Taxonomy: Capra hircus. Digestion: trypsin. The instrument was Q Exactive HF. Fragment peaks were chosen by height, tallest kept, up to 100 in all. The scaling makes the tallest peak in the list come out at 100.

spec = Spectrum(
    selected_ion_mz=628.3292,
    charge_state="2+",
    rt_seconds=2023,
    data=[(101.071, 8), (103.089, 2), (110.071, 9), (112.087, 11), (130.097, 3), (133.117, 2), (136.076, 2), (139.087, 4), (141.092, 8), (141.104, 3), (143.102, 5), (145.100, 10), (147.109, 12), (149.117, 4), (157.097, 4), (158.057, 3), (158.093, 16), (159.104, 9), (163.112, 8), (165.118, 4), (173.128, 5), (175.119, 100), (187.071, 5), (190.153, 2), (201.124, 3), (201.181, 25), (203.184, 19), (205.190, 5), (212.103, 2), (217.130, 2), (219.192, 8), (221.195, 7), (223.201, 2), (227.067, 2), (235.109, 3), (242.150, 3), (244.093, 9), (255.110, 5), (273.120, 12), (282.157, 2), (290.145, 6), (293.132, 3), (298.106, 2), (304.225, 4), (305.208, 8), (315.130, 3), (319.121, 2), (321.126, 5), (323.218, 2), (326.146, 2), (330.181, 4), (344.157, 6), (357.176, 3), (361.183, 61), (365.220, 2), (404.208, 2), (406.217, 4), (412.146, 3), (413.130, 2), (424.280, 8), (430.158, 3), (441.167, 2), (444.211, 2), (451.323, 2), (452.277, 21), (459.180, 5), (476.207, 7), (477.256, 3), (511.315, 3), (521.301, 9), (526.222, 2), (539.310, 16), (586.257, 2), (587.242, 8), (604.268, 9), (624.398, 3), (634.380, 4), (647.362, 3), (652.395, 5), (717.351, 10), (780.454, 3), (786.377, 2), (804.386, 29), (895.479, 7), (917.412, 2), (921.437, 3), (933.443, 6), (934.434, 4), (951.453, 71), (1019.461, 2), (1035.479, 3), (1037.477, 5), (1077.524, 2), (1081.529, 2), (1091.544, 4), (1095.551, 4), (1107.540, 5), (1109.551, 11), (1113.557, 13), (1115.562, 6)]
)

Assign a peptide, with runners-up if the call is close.
[iTRAQ8plex]-FSIQDADR (confidence 99%)

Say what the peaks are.
175.119 -> y1; 361.183 -> y3; 804.386 -> y7; 452.277 -> b1; 539.310 -> b2; 158.093 -> y1-NH3; 273.120 -> y2-NH3; 112.087 -> R-NH3 immonium; 717.351 -> y6; 521.301 -> b2-H2O; 604.268 -> y5; 244.093 -> internal QD; 424.280 -> a1; 101.071 -> Q immonium; 587.242 -> y5-NH3; 476.207 -> y4; 895.479 -> b5; 344.157 -> y3-NH3; 290.145 -> y2; 187.071 -> internal DA; 459.180 -> y4-NH3; 173.128 -> internal SI-CO; 652.395 -> b3; 634.380 -> b3-H2O; 624.398 -> a3; 430.158 -> internal QDAD; 315.130 -> internal QDA; 242.150 -> internal IQ; 357.176 -> internal IQD; 201.124 -> internal SI; 511.315 -> a2; 780.454 -> b4; 586.257 -> y5-H2O; 1081.529 -> b7; 786.377 -> y7-H2O; 444.211 -> internal SIQD

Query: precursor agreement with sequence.
The mass error is -5.8 ppm, as the calculated m/z is 628.3328.